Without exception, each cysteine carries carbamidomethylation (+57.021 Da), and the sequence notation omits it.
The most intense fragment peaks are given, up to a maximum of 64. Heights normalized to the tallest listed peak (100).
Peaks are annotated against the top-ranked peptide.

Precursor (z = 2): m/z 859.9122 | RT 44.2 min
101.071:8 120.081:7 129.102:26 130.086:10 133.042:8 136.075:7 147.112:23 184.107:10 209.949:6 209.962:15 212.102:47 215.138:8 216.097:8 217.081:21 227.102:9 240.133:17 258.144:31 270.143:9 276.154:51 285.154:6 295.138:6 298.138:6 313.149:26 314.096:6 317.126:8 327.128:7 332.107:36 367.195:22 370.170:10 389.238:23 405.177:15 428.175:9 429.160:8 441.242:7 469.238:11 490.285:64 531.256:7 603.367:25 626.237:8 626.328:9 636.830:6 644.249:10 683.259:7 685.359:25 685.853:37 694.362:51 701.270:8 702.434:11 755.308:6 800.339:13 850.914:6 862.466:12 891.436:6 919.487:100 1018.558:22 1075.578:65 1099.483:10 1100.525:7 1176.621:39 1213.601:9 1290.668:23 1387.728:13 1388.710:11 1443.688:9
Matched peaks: no ion series assigned
Best match: no confident match
Precursor neutral mass: 1717.810 Da

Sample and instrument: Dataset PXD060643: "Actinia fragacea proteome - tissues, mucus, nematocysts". The analysed material came from Actinia fragacea. Conditions of this sample: extract: SDT buffer protein extract, trypsin digest. Digestion of the proteins employed trypsin. Which instrument and fragmentation? Q Exactive HF and HCD.